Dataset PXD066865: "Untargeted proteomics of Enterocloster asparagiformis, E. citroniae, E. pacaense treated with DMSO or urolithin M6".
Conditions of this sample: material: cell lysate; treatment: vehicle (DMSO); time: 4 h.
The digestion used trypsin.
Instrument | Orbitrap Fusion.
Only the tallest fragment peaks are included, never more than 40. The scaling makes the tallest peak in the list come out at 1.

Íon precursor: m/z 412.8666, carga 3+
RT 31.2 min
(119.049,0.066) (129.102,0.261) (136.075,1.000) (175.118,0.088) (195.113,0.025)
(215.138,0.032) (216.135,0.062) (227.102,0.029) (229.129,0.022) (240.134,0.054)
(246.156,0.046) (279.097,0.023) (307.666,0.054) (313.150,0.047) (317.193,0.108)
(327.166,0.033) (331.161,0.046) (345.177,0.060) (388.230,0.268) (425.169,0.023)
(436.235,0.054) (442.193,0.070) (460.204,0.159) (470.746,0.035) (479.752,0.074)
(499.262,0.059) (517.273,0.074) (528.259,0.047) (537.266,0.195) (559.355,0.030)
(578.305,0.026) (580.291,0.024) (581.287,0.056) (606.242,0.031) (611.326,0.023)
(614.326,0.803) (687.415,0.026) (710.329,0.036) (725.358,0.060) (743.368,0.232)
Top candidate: YN(deam)SKEPEAAAR (confident)
Formula: C52H81N15O20; Precursor mass error: -0.2 ppm; Share of listed intensity explained: 83%; Cleavages seen: 10 of 10
Peak annotations:
ion	m/z
Y immonium	136.075
y1	175.118
internal SK	216.135
internal EP	227.102
y2-17	229.129
y2	246.156
b2	279.097
y6(2+)	307.666
internal N(deam)SK-18	313.150
y3	317.193
internal SKE-18	327.166
internal N(deam)SK	331.161
internal SKE	345.177
y4	388.230
y8(2+)	436.235
internal N(deam)SKE	460.204
y9-18(2+)	470.746
y9(2+)	479.752
y5-18	499.262
y5	517.273
y10-18(2+)	528.259
y10(2+)	537.266
b5-17	606.242
y6	614.326
y7-18	725.358
y7	743.368